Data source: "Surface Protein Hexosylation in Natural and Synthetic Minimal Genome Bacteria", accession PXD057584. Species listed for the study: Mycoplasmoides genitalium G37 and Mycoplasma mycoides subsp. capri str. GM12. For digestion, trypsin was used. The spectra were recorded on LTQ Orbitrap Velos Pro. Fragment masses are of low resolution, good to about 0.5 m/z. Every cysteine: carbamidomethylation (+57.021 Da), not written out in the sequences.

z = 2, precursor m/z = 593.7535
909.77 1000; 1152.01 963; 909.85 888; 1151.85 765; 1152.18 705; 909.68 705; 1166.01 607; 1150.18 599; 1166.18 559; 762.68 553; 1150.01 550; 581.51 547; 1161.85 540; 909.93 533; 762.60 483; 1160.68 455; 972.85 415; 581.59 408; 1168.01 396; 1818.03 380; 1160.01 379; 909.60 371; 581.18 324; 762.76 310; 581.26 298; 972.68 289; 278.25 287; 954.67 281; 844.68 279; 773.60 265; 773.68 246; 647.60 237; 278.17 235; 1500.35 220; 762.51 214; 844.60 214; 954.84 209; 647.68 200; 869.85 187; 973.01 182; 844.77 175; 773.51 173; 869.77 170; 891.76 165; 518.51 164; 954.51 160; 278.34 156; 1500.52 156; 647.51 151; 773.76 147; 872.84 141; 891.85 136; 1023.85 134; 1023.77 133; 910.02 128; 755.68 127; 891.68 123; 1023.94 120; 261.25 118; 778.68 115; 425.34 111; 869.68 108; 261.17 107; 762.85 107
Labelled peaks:
y(2) or b(2)-NH3 261.17
b(2) 278.25
b(3) 425.34
y(4) 518.51
y(5) 647.60
y(6) 762.68
y(7)-H2O 891.76
y(7) 909.77
y(8) 1023.85
Candidates, best first:
1) YNFDEEQNK (prob. 90%)
Modified residues: none; Chemical formula: C51H71N13O20; Theoretical neutral mass: 1185.4938 Da; Explained intensity: 13%; Bonds covered: 5 of 8; Protein: DNA topoisomerase (ATP-hydrolyzing) (gyrA, A0AAE2EHM6); Position in protein: 427-435; Precursor neutral mass: 1185.492 Da